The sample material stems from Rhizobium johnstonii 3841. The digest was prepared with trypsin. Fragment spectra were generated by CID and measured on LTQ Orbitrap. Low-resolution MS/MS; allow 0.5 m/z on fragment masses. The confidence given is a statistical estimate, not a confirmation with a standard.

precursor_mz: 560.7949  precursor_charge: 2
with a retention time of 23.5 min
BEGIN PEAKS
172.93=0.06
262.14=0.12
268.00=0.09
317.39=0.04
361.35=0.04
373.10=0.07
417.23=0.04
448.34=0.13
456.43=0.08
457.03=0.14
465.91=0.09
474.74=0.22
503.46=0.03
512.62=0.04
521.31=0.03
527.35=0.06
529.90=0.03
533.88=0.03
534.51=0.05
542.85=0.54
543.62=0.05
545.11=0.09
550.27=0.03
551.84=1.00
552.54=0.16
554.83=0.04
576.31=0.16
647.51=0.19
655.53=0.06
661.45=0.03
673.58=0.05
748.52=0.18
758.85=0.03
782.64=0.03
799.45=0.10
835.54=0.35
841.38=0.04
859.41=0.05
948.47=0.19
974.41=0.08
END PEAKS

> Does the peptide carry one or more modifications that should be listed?
Modifications to report: none.

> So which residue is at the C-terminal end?
Lysine (K).

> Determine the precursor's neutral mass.
Applying (m/z − 1.00728) × 2 yields 1119.575 Da.

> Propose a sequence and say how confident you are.
ATLSTAQSVDK - confident

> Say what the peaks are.
551.84: parent-H2O 2+
835.54: y8
474.74: y9 2+
647.51: y6
948.47: y9
748.52: y7
576.31: y5
448.34: y4
262.14: y2
268.00: b3-H2O
465.91: y9-H2O 2+
545.11: b6
974.41: b10
456.43: b5-H2O
373.10: b4
527.35: b6-H2O
655.53: b7-H2O
172.93: b2
859.41: b9
673.58: b7
361.35: y3
841.38: b9-H2O

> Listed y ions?
y2, y3, y4, y5, y6, y7, y8 and y9.